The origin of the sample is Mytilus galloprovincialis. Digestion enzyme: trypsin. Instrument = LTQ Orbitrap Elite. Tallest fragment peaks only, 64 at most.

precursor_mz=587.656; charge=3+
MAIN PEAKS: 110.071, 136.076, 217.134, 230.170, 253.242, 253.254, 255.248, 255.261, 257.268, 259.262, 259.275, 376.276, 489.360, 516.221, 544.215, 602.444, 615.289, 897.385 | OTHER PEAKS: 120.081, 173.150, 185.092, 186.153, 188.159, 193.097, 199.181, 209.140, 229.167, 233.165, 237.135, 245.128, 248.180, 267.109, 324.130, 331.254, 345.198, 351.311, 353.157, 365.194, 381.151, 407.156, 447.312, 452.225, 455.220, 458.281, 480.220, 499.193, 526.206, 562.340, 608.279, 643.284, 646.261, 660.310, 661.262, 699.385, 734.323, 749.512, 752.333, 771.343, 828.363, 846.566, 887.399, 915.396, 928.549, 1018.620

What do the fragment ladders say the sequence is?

For precursor m/z 587.656 and charge 3+: neutral mass 1759.946 Da.

y series, reading in from the C-terminus, initial value water plus a proton (19.018):
y1 376.276: +357.258 = K(+229.16)
y2 489.360: +113.084 = L/I
y3 602.444: +113.084 = L/I
y4 749.512: +147.068 = F
y5 846.566: +97.054 = P
Step from the last y ion to MH+: 914.39 = an unresolved gap

The b series goes from the N-terminus, and its starting value is a proton (1.007):
b? 407.156: +406.149 = an unresolved gap
b? 544.215: +137.059 = H
b? 643.284: +99.069 = V
b? 771.343: +128.059 = Q
b? 828.363: +57.020 = G
b? 915.396: +87.033 = S

Sequence with mass gaps: [gap 406.149]HVQGSPFLLK(+229.16). Leu and Ile weigh the same, so both are written L.

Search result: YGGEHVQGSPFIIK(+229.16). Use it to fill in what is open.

YGGE accounts for the 406.149 gap (calc. 406.149).
Calculated mass 1759.946 Da; observed 1759.946 Da.

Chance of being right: 0.99
Matched peaks: y2 = 489.360, y1 = 376.276, y3 = 602.444, imm. Y = 136.076, whole tag = 230.170, b5 = 544.215, imm. H = 110.071, a5 = 516.221, int. PF-CO = 217.134, b9-H2O = 897.385, a6 = 615.289, b6 = 643.284, b9 = 915.396, y4 = 749.512, b8 = 828.363, int. PF = 245.128, int. GGEH = 381.151, b7 = 771.343, int. HV-CO = 209.140, a9 = 887.399, imm. F = 120.081, int. GEH = 324.130, int. HV = 237.135, int. SP = 185.092, int. EH = 267.109, y5 = 846.566, b4 = 407.156, b5-H2O = 526.206, a2 = 193.097, int. HVQ = 365.194